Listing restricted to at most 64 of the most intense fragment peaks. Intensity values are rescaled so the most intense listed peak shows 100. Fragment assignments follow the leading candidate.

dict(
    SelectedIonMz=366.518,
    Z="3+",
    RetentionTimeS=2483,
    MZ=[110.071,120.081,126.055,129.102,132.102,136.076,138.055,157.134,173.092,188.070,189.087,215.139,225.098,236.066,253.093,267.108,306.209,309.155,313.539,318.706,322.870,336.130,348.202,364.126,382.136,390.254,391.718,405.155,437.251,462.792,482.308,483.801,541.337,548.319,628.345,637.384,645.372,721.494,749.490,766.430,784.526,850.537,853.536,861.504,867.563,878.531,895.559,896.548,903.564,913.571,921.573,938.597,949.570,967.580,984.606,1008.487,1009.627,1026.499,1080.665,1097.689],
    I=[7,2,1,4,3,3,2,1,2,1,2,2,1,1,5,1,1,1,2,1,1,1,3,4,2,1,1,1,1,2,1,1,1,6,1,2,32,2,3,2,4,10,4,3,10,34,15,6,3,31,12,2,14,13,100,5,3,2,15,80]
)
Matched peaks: 645.372 [y5], 110.071 [imm H], 548.319 [y4], 1008.487 [y8-H2O], 136.076 [imm Y], 1026.499 [y8], 173.092 [a2], 391.718 [y6 2+], 628.345 [y5-NH3]
Peptide call: AEDHPPRLY (prob. 90%)
Molecular formula: C49H72N14O15
Share of listed intensity explained: 12%
Bonds covered: 4 of 8
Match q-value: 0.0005
From protein: Scinderin (SCIN, Q9Y6U3)

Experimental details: The sample material stems from Homo sapiens. Experimental condition: material: primary tumor tissue (colon); clinical group: colorectal signet ring cell carcinoma; extract: HLA class I peptides (W6/32 immunoprecipitation). The workflow contained no protease digestion step. The data come from Orbitrap Ascend.